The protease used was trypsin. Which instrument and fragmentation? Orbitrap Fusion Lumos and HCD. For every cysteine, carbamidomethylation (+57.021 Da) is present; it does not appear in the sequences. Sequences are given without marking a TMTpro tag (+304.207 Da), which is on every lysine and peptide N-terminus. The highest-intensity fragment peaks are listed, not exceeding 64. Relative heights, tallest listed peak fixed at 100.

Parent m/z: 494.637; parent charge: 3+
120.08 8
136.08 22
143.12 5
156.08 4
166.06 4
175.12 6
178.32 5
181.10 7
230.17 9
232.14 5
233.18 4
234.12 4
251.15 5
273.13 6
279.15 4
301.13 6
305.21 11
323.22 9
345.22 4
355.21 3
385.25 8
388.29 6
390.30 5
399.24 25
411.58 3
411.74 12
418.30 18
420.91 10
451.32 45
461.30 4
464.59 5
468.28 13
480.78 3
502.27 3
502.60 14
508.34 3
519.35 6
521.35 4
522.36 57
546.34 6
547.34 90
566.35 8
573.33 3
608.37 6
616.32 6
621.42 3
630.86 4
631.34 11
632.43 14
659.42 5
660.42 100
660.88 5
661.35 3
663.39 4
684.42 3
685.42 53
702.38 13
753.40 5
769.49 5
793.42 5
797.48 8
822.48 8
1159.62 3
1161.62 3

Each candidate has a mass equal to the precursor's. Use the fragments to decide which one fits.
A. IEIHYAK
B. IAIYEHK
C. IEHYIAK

The answer is IEIHYAK, option A. Ion matches (b and y): 11 for A, 2 for B and 6 for C.

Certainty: very strong
Interpreted peaks:
mz,ion
136.08,imm(Y)
251.15,IH internal
273.13,HY-CO internal
301.13,HY internal
305.21,tag ion
390.30,a1
399.24,b4(2+)
411.74,y4(2+)
418.30,b1
451.32,y1
480.78,b5(2+)
519.35,a2
522.36,y2
547.34,b2
632.43,a3
660.42,b3
685.42,y3
769.49,a4
797.48,b4
822.48,y4